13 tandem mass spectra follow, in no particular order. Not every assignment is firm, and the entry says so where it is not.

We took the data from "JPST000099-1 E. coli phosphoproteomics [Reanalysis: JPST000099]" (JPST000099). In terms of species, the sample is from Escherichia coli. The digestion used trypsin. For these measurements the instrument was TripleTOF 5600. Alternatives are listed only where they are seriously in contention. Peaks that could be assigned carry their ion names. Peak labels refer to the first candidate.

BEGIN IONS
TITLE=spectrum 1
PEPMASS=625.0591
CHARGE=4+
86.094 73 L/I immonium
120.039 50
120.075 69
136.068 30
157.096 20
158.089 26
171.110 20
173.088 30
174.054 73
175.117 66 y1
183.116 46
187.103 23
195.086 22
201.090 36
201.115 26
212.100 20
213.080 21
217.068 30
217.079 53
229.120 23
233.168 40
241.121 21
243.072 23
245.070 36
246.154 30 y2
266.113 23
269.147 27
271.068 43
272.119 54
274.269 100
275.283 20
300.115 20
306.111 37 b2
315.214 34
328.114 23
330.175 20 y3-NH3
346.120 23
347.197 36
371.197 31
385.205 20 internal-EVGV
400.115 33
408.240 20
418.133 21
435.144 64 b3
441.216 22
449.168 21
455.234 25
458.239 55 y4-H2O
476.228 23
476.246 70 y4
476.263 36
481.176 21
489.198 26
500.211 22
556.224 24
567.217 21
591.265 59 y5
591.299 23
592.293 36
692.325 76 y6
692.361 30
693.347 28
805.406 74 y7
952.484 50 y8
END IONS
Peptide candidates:
#1 W[Trp->Kynurenin]DEVGVDVVAEATGLFLTDETAR (weak)

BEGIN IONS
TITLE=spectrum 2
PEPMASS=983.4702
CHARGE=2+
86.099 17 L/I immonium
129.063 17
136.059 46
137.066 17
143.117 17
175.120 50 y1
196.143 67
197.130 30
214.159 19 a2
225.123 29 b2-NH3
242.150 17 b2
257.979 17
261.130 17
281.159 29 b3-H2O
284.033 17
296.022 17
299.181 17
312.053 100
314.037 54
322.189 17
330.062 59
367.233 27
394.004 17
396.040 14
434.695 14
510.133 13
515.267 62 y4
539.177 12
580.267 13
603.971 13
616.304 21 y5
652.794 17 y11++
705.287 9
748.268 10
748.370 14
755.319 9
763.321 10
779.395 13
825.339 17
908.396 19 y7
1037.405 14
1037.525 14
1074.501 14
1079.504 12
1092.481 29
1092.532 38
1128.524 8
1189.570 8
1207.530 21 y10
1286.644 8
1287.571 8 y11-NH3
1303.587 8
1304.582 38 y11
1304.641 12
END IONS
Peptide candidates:
#1 QIGIYSPNGQQ[Deamidated]YTPQDR (weak)
#2 QIGIYSPN[Deamidated]GQQYTPQDR (very weak)
#3 QIGIYSPNGQ[Deamidated]QYTPQDR (very weak)
#4 QIGIYSPNGQQYTPQ[Deamidated]DR (very weak)

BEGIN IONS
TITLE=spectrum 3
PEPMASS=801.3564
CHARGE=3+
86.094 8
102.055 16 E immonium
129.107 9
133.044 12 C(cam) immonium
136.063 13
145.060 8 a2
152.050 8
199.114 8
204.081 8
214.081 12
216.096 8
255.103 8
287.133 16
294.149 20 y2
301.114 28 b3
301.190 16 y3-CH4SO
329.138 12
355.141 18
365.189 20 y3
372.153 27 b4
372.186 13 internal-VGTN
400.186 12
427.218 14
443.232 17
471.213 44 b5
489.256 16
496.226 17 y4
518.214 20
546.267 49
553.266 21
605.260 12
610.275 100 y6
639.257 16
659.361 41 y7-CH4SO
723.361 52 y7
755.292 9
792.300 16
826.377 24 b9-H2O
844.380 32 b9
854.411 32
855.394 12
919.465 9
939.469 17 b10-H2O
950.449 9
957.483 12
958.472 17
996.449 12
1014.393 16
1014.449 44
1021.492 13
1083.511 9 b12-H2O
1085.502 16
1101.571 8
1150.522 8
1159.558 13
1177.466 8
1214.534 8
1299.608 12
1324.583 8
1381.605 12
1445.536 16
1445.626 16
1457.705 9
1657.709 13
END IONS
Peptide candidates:
#1 N[Deamidated]GQAVGTNTIGSSEAC[Carbamidomethyl]MLGGMAM[Oxidation]K (strong)
Precursor mass error: +3.8 ppm

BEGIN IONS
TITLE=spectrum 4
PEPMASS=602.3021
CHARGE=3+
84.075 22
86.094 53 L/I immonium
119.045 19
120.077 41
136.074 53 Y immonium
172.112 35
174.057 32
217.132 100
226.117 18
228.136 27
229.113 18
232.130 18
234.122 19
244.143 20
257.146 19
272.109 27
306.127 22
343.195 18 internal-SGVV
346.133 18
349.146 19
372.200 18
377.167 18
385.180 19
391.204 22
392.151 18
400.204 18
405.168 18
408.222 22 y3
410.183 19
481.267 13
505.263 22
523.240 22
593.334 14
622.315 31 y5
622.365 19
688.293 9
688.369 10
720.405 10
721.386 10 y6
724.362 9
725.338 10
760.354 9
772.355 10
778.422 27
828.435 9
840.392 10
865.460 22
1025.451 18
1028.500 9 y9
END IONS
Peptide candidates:
#1 MIIGGFSAYSGVVDW[Trp->Kynurenin]AK (very weak)

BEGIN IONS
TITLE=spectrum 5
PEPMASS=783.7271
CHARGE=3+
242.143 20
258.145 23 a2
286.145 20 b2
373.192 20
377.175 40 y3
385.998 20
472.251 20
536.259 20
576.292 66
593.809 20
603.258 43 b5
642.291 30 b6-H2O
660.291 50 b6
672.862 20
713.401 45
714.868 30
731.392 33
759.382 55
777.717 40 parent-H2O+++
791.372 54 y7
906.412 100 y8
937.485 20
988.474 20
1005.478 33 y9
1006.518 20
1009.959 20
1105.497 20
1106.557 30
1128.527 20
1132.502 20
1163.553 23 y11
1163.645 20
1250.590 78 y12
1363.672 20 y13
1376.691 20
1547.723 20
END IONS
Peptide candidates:
#1 [Carbamidomethyl]-VETTDGVVQLSGTVDSQAQSDR (very weak)

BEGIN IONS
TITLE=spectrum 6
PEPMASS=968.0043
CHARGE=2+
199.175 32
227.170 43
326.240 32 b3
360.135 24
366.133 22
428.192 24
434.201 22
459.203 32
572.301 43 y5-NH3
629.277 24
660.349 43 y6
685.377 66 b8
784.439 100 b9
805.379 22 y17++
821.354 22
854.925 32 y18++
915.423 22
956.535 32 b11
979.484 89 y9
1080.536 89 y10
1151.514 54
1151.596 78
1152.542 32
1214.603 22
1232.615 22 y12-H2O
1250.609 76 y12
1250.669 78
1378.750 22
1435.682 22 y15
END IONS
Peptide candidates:
#1 IIVACGGAVATSTMAAEEIK (strong)
Precursor mass error: +4.5 ppm
Organism: Escherichia coli

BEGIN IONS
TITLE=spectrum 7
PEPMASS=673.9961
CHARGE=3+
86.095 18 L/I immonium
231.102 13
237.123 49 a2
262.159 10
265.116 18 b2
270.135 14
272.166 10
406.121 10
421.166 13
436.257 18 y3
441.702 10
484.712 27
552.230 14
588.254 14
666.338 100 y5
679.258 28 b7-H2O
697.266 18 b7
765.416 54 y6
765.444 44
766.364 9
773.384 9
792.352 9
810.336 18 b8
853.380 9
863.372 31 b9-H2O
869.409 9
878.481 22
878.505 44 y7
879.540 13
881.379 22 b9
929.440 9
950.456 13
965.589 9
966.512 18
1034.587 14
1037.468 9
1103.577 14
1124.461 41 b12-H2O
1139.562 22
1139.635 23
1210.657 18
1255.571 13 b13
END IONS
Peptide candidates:
#1 TYGC[Carbamidomethyl]GSAIASSSLVTEW[Trp->Kynurenin]VK (very weak)

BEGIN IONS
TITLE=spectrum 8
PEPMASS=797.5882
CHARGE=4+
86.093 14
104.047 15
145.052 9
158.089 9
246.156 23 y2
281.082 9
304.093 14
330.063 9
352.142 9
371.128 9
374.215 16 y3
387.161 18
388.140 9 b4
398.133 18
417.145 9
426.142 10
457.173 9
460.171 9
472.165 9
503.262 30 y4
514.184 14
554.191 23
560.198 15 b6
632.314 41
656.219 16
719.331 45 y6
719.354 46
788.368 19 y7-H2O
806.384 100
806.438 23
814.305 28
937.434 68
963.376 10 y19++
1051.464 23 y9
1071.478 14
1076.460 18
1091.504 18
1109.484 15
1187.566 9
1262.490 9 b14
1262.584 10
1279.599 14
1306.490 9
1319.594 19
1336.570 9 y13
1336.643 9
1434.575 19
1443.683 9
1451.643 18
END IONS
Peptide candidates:
#1 N[Deamidated]ASNDGSEGMLGAGTGMDANGGNGNMSSEEQAR (very weak)
#2 NASN[Deamidated]DGSEGMLGAGTGMDANGGNGNMSSEEQAR (very weak)
#3 NASNDGSEGMLGAGTGMDANGGNGNMSSEEQAR via the M+1 peak (very weak)
#4 NASNDGSEGMLGAGTGMDAN[Deamidated]GGNGNMSSEEQAR (very weak)
Organism: Escherichia coli

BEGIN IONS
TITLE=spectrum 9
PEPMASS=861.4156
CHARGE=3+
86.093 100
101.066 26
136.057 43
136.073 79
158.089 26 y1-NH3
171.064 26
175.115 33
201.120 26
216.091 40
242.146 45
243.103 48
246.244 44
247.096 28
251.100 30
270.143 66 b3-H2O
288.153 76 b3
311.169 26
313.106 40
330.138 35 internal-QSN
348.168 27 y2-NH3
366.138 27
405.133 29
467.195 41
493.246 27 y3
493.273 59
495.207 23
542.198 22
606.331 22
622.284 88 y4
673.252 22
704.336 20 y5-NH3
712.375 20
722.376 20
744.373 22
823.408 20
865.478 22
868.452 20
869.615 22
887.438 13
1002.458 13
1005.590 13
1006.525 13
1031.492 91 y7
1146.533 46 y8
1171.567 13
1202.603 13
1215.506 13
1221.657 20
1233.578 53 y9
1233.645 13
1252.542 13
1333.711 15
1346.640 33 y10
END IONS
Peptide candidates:
#1 SSILAGYSQSNQLSDYFVEQW[Trp->Kynurenin]R (weak)

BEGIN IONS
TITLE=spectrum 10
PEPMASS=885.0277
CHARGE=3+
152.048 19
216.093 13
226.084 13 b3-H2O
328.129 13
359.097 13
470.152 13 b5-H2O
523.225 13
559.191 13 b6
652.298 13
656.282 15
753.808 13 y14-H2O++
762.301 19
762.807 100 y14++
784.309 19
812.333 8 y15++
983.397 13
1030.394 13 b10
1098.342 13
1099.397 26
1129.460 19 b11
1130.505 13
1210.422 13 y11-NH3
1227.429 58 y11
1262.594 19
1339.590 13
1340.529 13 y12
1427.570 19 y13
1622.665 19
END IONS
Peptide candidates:
#1 DGAEDAQDDLVPSIQ[Deamidated]DDGC[Carbamidomethyl]ESGAC[Carbamidomethyl]K (moderate)

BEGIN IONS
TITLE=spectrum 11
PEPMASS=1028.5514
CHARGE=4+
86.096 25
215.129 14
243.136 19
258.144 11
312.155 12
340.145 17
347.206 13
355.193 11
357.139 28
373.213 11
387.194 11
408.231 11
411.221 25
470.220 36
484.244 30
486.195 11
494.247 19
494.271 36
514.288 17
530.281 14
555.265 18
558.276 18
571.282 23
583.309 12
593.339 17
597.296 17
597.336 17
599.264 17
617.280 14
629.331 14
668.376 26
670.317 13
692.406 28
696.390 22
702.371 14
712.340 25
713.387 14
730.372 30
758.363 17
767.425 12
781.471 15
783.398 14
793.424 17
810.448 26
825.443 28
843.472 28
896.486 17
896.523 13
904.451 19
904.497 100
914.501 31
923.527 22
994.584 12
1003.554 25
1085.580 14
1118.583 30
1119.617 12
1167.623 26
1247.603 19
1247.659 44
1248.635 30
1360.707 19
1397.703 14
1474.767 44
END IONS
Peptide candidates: no confident match

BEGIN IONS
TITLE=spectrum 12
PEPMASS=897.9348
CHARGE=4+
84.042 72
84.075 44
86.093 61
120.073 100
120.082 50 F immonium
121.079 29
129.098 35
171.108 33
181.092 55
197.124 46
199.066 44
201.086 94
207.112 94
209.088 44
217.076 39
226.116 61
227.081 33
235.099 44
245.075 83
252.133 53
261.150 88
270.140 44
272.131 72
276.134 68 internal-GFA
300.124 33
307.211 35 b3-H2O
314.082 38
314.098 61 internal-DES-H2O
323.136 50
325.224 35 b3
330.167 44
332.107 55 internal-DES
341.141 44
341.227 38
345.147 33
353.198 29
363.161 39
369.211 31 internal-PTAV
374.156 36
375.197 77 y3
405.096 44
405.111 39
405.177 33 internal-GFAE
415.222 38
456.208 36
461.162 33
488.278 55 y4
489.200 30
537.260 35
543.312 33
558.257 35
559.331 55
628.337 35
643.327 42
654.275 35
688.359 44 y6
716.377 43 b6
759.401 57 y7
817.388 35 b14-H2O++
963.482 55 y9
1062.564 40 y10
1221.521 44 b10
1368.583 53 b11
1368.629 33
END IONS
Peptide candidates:
#1 KPVNSW[Trp->Kynurenin]TC[Carbamidomethyl]EDFLAVDESFQPTAVGFAEALNNK (very weak)

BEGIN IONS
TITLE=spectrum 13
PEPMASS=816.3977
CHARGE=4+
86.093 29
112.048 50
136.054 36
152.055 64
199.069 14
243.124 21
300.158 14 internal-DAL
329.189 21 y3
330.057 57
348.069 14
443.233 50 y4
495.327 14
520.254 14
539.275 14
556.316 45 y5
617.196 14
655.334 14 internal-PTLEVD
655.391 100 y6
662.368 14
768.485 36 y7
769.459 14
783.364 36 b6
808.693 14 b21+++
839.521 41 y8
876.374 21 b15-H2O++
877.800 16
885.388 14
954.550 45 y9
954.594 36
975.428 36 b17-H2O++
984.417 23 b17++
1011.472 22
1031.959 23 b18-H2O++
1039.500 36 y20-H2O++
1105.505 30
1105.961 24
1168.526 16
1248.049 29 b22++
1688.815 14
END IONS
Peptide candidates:
#1 RSHWSEQQQNNDN[Deamidated]GSPTLEVDALVLNPGR (weak)
#2 RSHWSEQQQ[Deamidated]NNDNGSPTLEVDALVLNPGR (very weak)
#3 RSHWSEQQ[Deamidated]QNNDNGSPTLEVDALVLNPGR (very weak)
#4 RSHWSEQ[Deamidated]QQNNDNGSPTLEVDALVLNPGR (very weak)